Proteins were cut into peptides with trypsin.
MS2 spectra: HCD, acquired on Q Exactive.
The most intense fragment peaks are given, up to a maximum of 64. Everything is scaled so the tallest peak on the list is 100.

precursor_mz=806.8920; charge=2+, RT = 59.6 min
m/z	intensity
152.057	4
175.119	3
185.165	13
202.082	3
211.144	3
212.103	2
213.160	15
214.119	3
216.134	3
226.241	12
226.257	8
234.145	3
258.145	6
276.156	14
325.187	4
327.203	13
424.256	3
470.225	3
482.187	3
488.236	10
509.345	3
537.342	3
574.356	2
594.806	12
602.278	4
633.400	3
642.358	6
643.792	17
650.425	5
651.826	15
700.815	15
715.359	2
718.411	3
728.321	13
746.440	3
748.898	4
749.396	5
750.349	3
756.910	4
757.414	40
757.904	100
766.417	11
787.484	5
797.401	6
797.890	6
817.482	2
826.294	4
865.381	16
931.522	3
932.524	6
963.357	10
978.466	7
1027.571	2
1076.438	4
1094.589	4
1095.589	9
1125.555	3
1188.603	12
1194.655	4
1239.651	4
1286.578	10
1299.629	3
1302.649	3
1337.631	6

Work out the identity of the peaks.
ion	m/z
a2+	185.17
PL internal	211.14
NP internal	212.10
b2+	213.16
VN internal	214.12
y2-H2O+	258.15
y2+	276.16
NPL internal	325.19
b3+	327.20
b4+	424.26
y4-H2O+	470.23
y8++	482.19
y4+	488.24
a5+	509.35
b5+	537.34
y11-H3PO4++	594.81
y5+	602.28
b6-NH3+	633.40
y11++	643.79
b6+	650.43
y12-H3PO4++	651.83
y12++	700.82
y7-H3PO4+	728.32
y13++	750.35
precursor-H3PO4++	757.90
b7+	787.48
precursor-H2O++	797.89
y7+	826.29
y8-H3PO4+	865.38
y8+	963.36
y9-H3PO4+	978.47
b10-H3PO4+	1027.57
y9+	1076.44
b10+	1125.56
y11-H3PO4+	1188.60
b12-H3PO4+	1239.65
y11+	1286.58
y12-H3PO4+	1302.65
b12+	1337.63

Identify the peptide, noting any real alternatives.
LVNPLLHGS[Phospho]NPDEK
Conf.: 99%
Also possible: none found